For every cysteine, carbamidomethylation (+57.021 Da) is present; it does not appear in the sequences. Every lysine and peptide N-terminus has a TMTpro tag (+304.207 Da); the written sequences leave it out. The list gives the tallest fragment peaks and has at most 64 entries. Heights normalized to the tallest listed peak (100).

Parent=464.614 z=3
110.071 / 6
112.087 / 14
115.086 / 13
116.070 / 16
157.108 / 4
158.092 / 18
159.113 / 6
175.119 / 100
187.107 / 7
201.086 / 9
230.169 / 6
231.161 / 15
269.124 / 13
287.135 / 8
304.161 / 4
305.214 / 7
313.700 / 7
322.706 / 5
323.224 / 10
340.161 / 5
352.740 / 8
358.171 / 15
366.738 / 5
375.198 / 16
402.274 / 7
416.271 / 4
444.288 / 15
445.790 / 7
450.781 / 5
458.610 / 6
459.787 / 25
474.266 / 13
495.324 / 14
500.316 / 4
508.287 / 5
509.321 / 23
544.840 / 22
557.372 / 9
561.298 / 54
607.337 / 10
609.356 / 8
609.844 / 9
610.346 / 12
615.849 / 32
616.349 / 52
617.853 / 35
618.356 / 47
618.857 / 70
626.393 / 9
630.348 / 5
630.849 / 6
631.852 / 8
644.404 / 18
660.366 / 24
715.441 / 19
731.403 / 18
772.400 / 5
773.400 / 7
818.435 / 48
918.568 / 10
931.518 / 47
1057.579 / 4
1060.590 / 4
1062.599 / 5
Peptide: RISAVSVAER - 99%
Mods: only the fixed ones; Elemental formula: C53[13C]7H107N17[15N]2O18; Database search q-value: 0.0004; From protein: ATP-dependent RNA helicase A (DHX9, Q08211); Taxon: Homo sapiens; Measured neutral mass: 1390.820 Da; Order taken from the database: none
Fragment matches:
  175.12 y1
  304.16 y2
  375.20 y3
  474.27 y4
  561.30 y5
  660.37 y6
  731.40 y7
  818.44 y8
  931.52 y9
  231.16 b1++
  366.74 b4++
  416.27 b5++
  918.57 b6
  459.79 b6++
  509.32 b7++
  544.84 b8++
  609.36 b9++
  157.11 y1-H2O
  158.09 y1-NH3
  287.14 y2-NH3
  358.17 y3-NH3
  557.37 b2-NH3
  644.40 b3-NH3
  322.71 b3-NH3++
  715.44 b4-NH3
  450.78 b6-H2O++
  500.32 b7-H2O++
  458.61 p-H2O+++
  159.11 int(VS-CO)
  187.11 int(VS)
  201.09 int(AE)
  112.09 imm R-NH3
  305.21 whole tag

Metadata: The specimen is from Homo sapiens. Protease used: trypsin. These are HCD spectra acquired on Orbitrap Exploris 480.